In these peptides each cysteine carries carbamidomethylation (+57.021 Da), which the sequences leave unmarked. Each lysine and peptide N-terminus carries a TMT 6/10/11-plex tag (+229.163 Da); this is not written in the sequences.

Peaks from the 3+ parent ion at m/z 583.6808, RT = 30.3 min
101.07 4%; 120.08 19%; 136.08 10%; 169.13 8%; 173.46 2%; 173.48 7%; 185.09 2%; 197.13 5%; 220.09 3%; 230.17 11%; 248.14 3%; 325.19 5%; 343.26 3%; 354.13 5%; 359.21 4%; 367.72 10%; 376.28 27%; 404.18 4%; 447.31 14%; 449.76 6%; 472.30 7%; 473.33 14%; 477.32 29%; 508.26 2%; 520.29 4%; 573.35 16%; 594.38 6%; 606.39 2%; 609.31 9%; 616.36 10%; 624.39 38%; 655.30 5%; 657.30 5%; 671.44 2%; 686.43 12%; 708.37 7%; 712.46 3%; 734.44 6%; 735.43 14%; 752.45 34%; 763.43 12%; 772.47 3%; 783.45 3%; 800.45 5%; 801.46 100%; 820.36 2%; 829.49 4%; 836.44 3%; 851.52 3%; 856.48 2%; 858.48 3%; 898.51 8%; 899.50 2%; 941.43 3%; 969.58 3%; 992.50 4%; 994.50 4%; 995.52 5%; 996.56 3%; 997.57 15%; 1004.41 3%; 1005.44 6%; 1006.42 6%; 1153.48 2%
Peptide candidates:
- IETIDPVQFTK: 99%
PTMs: only the fixed ones
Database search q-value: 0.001
Precursor neutral mass: 1748.021 Da
Annotated peaks: [(801.46, "b5"), (624.39, "y3"), (752.45, "y4"), (477.32, "y2"), (376.28, "y1"), (120.08, "Imm-F"), (573.35, "b3"), (997.57, "b7"), (735.43, "y4-NH3"), (686.43, "b4"), (230.17, "tag ion"), (367.72, "y4-H2O++"), (169.13, "internal-PV-CO"), (898.51, "b6"), (472.30, "b2"), (734.44, "y4-H2O"), (197.13, "internal-PV"), (325.19, "internal-PVQ"), (101.07, "Imm-Q"), (969.58, "a7"), (851.52, "y5"), (783.45, "b5-H2O"), (343.26, "b1"), (606.39, "y3-H2O")]

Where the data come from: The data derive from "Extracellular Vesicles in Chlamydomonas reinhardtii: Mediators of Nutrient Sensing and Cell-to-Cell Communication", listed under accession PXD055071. Source organism: Chlamydomonas reinhardtii. Sample conditions: material: extracellular vesicles from culture medium. The digestion used trypsin. Mass spectrometer: Orbitrap Fusion. Fragmentation method: HCD.